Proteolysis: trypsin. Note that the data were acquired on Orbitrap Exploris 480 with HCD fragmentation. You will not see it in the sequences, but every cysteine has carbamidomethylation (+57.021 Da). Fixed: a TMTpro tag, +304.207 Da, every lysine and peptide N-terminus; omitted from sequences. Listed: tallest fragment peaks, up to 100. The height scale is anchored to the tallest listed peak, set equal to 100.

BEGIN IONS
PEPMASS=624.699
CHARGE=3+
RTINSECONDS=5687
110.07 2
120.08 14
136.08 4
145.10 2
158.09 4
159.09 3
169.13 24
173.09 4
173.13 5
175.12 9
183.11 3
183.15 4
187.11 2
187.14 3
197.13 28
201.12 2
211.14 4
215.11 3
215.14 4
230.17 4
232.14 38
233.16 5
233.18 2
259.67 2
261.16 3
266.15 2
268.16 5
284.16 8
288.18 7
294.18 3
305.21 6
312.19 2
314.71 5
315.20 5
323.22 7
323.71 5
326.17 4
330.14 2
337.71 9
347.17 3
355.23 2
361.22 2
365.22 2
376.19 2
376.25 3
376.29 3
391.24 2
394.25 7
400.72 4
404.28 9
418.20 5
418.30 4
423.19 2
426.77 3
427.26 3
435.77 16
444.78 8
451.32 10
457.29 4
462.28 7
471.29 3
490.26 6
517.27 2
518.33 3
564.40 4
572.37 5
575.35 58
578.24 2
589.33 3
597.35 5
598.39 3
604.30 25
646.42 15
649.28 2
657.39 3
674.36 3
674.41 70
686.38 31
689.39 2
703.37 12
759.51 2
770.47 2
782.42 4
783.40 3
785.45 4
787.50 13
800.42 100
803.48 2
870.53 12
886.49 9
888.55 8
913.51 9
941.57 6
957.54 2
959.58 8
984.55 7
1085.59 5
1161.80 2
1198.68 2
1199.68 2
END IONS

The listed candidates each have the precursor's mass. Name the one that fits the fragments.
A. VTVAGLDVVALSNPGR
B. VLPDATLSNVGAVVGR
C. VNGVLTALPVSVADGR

C, VNGVLTALPVSVADGR.

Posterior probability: 99%
Peaks accounted for:
mz,ion
145.10,int(TA-CO)
158.09,y1-NH3
169.13,int(PV-CO)
173.09,int(TA)
175.12,y1
183.15,int(LP-CO)
187.11,int(VS)
187.14,int(LT-CO)
197.13,int(PV)
211.14,int(LP)
215.11,y2-NH3
215.14,int(LT)
232.14,y2
266.15,int(PVS-H2O)
284.16,int(PVS)
305.21,cleaved tag
330.14,y3-NH3
347.17,y3
376.29,a1
400.72,y8++
404.28,b1
418.20,y4
517.27,y5
518.33,b2
575.35,b3
604.30,y6
646.42,a4
657.39,b4-NH3
674.41,b4
703.37,y7
759.51,a5
770.47,b5-NH3
782.42,y8-H2O
783.40,y8-NH3
787.50,b5
800.42,y8
870.53,b6-H2O
888.55,b6
913.51,y9
941.57,b7-H2O
959.58,b7
984.55,y10
1085.59,y11
1198.68,y12
1199.68,y12 isotope